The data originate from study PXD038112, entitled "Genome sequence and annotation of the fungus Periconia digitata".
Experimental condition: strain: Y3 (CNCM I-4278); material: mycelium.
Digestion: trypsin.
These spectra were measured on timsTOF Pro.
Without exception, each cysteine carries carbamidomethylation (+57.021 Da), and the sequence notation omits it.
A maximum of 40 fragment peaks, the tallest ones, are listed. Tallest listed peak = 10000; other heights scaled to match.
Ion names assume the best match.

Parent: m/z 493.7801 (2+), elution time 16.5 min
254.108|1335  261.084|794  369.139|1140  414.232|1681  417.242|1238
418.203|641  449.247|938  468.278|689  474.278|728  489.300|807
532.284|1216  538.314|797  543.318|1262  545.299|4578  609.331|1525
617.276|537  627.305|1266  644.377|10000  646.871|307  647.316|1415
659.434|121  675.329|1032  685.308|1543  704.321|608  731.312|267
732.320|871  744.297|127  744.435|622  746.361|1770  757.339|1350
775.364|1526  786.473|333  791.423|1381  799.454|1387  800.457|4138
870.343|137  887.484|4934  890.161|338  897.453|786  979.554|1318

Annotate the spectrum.
* 417.242 = y3 +ELR
* 545.299 = y5 +AG
* 800.457 = y8 +GVV
* 887.484 = y9 +S

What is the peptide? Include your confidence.
VSGVVAGELR
Reliability: very strong, 99%

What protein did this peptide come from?
Large ribosomal subunit protein uL14m (PDIGIT_LOCUS10495, A0A9W4XMU5), residues 109 to 118.

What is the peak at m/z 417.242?
The signal at m/z 417.242 is annotated y3: the last 3 residues (ELR), charge 1+.